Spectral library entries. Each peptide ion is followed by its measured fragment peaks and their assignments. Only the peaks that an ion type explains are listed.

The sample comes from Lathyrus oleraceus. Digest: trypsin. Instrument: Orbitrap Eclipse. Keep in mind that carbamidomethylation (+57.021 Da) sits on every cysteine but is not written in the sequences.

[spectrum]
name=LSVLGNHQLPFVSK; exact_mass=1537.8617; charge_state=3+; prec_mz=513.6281
#m/z	Int.	ion
110.071	8	immonium H
120.081	11	immonium F
129.102	22	y(1)-H2O
130.086	11	y(1)-NH3
147.113	17	y(1)
159.113	19	internal-SV-CO
173.129	42	a(2)
183.113	7	b(2)-H2O
185.165	12	internal-VL-CO
187.108	10	internal-SV
201.123	36	b(2)
213.160	5	internal-VL
216.135	14	y(2)-H2O
217.134	6	internal-PF-CO
234.145	76	y(2)
245.129	10	internal-PF
282.182	22	b(3)-H2O
300.190	6	b(3)
333.214	22	y(3)
344.197	9	internal-PFV
422.214	6	internal-LGNH
437.190	8	internal-GNHQ
478.272	23	y(8)++
480.282	7	y(4)
535.294	11	y(9)++
555.292	13	y(10)-NH3++
559.328	5	y(5)-H2O
563.805	50	y(10)++
577.335	67	y(5)
611.339	6	y(11)-H2O++
611.834	14	y(11)-NH3++
620.346	100	y(11)++
661.366	12	y(12)-NH3++
669.880	55	y(12)++
672.407	5	y(6)-H2O
690.418	25	y(6)
704.392	11	y(13)-H2O++
704.884	13	y(13)-NH3++
713.396	96	y(13)++
800.466	4	y(7)-H2O
801.450	8	y(7)-NH3
818.477	21	y(7)
831.441	5	b(8)-H2O
832.433	6	b(8)-NH3
849.458	32	b(8)
955.534	15	y(8)
1126.597	16	y(10)
1239.688	6	y(11)
Probability correct: 99%